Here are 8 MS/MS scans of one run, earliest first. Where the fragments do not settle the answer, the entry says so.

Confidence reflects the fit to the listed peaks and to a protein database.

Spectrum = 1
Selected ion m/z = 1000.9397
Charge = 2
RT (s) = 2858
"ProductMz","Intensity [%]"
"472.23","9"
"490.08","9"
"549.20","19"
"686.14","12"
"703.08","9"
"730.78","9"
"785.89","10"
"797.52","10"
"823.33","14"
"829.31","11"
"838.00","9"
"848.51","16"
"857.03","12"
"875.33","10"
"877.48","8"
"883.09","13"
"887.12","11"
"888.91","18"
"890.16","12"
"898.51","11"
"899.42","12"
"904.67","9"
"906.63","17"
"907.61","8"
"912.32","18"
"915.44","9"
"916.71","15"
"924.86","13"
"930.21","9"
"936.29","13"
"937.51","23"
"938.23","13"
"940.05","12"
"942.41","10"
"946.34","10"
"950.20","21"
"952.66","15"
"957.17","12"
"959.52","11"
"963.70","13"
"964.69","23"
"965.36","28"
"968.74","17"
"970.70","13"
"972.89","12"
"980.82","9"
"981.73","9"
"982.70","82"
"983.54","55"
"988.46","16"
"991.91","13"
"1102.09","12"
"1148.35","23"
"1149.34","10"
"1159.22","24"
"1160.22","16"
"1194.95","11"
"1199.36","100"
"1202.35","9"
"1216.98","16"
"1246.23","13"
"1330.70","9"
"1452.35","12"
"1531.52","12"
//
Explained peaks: 1330.70: y13+
First choice: EGASYYNGPGGYVHGTESR
Certainty: very likely
From protein: Uncharacterized protein (A0A220K8J2)

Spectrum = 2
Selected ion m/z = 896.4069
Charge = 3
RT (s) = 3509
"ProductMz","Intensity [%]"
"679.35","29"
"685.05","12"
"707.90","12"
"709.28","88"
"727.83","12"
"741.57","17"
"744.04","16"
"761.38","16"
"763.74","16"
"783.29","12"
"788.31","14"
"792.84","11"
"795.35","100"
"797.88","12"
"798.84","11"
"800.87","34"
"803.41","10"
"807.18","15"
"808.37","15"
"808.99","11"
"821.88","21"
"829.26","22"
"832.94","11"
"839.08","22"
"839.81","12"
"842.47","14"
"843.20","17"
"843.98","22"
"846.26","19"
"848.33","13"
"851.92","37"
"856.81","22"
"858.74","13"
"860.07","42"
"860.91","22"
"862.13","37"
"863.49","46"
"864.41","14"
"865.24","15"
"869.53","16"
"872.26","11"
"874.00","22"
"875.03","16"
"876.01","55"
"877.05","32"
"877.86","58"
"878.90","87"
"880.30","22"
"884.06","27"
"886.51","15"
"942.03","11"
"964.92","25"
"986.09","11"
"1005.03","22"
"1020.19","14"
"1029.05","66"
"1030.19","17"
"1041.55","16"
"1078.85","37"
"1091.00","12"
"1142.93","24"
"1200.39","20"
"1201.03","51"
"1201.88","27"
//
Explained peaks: 679.35: y7+ | 800.87: y23+++ | 807.18: b14++ | 863.49: y17++ | 1005.03: b18++ | 1029.05: y20++ | 1078.85: y21++ | 1142.93: y22++ | 1200.39: b10+ | 1201.03: y23++
First choice: TWDEVESDTHLIADHSGDAPHAAGR
Certainty: very likely
From protein: Uncharacterized protein (A0A220K8J2)

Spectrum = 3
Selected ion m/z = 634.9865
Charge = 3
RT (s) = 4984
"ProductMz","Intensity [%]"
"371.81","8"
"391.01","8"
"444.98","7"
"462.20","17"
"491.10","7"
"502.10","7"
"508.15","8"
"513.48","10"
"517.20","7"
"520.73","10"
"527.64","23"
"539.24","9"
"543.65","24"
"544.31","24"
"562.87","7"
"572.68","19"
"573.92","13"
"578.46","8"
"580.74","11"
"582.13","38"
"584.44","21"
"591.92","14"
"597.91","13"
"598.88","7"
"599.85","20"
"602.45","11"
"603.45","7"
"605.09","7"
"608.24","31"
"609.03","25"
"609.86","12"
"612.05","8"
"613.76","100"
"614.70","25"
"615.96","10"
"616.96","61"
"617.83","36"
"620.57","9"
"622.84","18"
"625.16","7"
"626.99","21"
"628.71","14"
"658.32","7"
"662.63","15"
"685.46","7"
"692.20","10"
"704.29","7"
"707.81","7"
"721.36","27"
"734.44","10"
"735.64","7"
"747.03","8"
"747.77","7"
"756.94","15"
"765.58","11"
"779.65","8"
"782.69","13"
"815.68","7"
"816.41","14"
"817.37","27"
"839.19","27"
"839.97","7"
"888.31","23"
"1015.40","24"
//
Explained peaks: 391.01: y3+ | 462.20: y4+ | 508.15: b9++ | 543.65: b10++ | 602.45: y12++ | 721.36: b14++ | 756.94: b15++ | 817.37: y8+ | 839.19: y16++ | 888.31: y9+ | 1015.40: b9+
First choice: LIADTWDSLAGQGLADEK
Certainty: very likely

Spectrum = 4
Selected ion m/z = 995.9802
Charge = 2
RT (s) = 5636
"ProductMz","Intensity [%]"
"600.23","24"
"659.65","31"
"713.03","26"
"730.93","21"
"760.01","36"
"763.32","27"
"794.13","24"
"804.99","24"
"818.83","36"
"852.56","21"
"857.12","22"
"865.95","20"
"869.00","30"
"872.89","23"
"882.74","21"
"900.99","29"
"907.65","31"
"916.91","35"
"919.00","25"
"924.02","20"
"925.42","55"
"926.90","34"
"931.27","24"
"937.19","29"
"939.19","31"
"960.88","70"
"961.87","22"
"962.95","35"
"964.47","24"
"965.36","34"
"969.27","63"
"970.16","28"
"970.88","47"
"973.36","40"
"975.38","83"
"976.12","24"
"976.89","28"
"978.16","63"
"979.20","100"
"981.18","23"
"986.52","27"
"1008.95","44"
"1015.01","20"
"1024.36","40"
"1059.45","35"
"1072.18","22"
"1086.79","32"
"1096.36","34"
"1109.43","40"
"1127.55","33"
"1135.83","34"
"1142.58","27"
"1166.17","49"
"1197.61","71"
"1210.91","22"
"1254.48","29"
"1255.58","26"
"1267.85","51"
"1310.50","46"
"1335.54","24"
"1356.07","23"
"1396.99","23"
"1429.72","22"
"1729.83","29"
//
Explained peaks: 600.23: y5+ | 763.32: y6+ | 794.13: b7+ | 1096.36: y9+ | 1197.61: y10+ | 1310.50: y11+ | 1729.83: y15+
First choice: M[+15.9949]NANSFITGYLYNELPK
Certainty: toss-up
Close rivals: M[+15.9949]NANSFITGYLYNEIPK - toss-up
Leucine and isoleucine cannot be told apart here.

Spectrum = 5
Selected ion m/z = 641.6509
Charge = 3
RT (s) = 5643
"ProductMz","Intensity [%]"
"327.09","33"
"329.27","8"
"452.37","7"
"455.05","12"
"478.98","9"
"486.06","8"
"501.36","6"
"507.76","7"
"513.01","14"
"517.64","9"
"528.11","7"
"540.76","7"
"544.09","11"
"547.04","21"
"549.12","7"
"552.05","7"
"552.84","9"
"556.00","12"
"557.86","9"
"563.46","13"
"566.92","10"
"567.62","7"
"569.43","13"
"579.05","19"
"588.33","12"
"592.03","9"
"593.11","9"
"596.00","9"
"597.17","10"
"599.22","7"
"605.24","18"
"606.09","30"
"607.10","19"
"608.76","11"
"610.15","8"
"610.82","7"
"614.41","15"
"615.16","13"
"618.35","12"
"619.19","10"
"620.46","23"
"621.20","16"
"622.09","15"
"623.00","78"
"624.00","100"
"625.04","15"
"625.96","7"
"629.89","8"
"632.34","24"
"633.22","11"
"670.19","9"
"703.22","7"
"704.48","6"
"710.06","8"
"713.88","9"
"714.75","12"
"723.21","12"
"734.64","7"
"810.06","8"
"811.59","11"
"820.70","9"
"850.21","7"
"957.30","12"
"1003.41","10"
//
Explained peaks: 327.09: a4+ | 507.76: b11++ | 593.11: y10++ | 723.21: y6+ | 957.30: b10+
First choice: SPVALVATAFGWTGNM[+15.9949]ER
Certainty: very likely

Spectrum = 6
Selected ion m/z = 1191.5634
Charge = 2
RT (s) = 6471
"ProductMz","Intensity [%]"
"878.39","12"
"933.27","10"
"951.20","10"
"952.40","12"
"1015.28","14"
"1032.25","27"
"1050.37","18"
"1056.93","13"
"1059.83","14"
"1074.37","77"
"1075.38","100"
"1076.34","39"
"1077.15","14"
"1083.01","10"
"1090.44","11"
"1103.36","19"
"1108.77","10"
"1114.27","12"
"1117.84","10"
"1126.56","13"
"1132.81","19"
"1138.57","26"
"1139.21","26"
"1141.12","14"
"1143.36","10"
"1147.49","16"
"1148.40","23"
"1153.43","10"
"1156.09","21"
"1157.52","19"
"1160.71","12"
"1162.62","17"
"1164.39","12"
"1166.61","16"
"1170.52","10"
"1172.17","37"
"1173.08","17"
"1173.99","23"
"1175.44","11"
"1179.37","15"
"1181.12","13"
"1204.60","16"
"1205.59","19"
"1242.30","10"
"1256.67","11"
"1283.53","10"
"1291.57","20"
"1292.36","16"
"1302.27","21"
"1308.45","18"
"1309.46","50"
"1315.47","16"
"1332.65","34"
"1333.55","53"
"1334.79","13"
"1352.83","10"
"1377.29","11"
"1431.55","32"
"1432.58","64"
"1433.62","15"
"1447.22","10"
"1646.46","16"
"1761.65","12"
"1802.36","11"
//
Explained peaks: 878.39: y7+ | 933.27: b8-H2O+ | 951.20: b8+ | 1050.37: b9+ | 1074.37: y9+ | 1141.12: y19++ | 1179.37: b10+ | 1308.45: b11+ | 1332.65: y11+ | 1431.55: y12+
First choice: TGDYWNDVVEEPVNTDLFLR
Certainty: very likely
From protein: Uncharacterized protein (PMACD_LOCUS11710, A0A821VE63)

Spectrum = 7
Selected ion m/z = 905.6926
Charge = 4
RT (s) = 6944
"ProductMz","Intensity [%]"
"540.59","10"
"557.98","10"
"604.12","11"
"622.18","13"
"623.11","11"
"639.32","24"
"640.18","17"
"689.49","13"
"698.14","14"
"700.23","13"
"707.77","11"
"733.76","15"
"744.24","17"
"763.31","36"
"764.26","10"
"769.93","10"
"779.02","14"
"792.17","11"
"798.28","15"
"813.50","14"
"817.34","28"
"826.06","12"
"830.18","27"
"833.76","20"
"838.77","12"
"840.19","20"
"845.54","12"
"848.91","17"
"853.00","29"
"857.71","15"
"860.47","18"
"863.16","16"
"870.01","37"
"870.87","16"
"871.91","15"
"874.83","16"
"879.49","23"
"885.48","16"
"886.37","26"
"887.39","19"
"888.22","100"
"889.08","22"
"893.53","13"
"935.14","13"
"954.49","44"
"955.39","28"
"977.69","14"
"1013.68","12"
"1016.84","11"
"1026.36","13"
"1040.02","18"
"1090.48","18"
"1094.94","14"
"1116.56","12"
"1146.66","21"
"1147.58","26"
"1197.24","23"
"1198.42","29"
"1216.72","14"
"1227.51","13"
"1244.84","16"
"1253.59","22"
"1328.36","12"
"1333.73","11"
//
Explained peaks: 557.98: y10++ | 744.24: y7+ | 857.71: y8+ | 954.49: y9+ | 955.39: y9+ M+1 | 977.69: y18++ | 1146.66: y22++ | 1147.58: b21++ | 1197.24: b22++ or y23++ | 1227.51: b10+ or y11+ | 1253.59: b23++ | 1333.73: b24++
First choice: YLC[+57.0215]DM[+15.9949]PANVM[+15.9949]TPAGLAQEALDVLC[+57.0215]PLGVQVSVR
Certainty: very likely

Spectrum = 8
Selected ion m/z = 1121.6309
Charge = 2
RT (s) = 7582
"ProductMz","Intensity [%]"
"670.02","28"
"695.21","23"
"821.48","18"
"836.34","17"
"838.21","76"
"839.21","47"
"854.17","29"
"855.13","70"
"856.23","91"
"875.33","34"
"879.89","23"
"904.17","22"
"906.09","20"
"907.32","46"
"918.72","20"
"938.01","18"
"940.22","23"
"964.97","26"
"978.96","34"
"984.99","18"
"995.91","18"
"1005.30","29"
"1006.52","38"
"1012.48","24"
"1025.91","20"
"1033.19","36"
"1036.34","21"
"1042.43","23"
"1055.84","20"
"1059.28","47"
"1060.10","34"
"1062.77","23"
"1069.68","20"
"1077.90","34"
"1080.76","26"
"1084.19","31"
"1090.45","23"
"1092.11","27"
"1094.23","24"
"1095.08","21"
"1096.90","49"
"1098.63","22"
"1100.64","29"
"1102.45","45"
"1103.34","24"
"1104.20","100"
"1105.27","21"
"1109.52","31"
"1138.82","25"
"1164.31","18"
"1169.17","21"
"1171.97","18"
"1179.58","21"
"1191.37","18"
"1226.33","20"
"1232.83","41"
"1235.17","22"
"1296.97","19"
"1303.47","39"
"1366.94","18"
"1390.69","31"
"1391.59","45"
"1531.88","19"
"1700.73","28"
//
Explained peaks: 907.32: y8+ | 1006.52: y9+ | 1232.83: y11+ | 1303.47: y12+ | 1390.69: y13+ | 1700.73: y16+
First choice: IILSDPNVSAILVNIFGGIMR
Certainty: very likely

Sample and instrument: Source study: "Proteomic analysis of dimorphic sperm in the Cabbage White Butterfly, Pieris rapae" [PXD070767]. The sample was taken from Pieris rapae rapae. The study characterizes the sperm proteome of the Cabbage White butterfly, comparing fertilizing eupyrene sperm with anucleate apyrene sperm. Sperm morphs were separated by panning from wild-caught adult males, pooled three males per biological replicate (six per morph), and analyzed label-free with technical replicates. Experimental condition: health: wild-caught adult male. Cleaved with trypsin. Recorded with CID fragmentation (instrument: Orbitrap Fusion Lumos). Fragment masses are of low resolution, good to about 0.5 m/z.